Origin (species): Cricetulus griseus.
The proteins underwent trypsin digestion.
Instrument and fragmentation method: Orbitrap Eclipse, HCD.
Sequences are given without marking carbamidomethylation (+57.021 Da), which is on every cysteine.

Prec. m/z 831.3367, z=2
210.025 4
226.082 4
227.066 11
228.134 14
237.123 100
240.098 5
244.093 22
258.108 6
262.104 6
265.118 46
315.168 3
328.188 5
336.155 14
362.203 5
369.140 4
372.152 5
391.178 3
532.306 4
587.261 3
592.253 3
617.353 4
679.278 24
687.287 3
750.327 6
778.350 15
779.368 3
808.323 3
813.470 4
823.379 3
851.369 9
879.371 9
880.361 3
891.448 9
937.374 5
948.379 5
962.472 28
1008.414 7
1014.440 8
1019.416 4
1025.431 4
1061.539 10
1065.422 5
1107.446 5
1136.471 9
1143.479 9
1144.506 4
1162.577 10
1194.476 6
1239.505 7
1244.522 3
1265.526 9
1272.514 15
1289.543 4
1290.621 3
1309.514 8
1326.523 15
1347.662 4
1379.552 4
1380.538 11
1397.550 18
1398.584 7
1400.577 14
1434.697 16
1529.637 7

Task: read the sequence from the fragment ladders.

Precursor at m/z 831.3367 and 2+, hence neutral mass 1660.659 Da.

We read the y series from the C-terminus, starting from water plus a proton (19.018):
y2 262.104: +243.086 = perhaps D + Q, or E + N, or G + W (order unknown)
y? 948.379: +686.275 = unidentified residues
y? 1019.416: +71.037 = A
y? 1239.505: +220.089 = perhaps G + Y (order unknown)
y? 1326.523: +87.018 = S
y? 1397.550: +71.027 = A
How far from the last y ion to MH+? 264.12 = perhaps T + Y (order unknown)

For the b series, read from the N-terminus and start from a proton (1.007):
b2 265.118: +264.111 = perhaps T + Y (order unknown)
b3 336.155: +71.037 = A
b? 851.369: +515.214 = unidentified residues
b? 1014.440: +163.071 = Y
b? 1143.479: +129.039 = E
b? 1272.514: +129.035 = E
b? 1400.577: +128.063 = Q
b? 1529.637: +129.060 = E
From the final b ion to the whole peptide (MH+ minus water): 114.02 = N

b 851.369 plus y 948.379 differs from the neutral mass plus two protons by 137.07 = H

What the steps support is [gap 264.111]AS[gap 220.089]AHYEEQEN; they leave the rest open.

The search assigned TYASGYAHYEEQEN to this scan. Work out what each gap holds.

264.111: TY, 264.111 by calculation
220.089: GY, 220.085 by calculation
Peptide mass: 1660.664 Da (calculated).

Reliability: 99%
Identified fragments: 262.104 -> y2; 948.379 -> y7; 1019.416 -> y8; 1239.505 -> y10; 1326.523 -> y11; 1397.550 -> y12; 265.118 -> b2; 336.155 -> b3; 851.369 -> b8; 1014.440 -> b9; 1143.479 -> b10; 1272.514 -> b11; 1400.577 -> b12; 1529.637 -> b13; 244.093 -> y2-H2O; 372.152 -> y3-H2O; 1309.514 -> y11-NH3; 1379.552 -> y12-H2O; 1380.538 -> y12-NH3; 237.123 -> a2; 823.379 -> a8; 1244.522 -> a11; 240.098 -> internal EQ-H2O; 258.108 -> internal EQ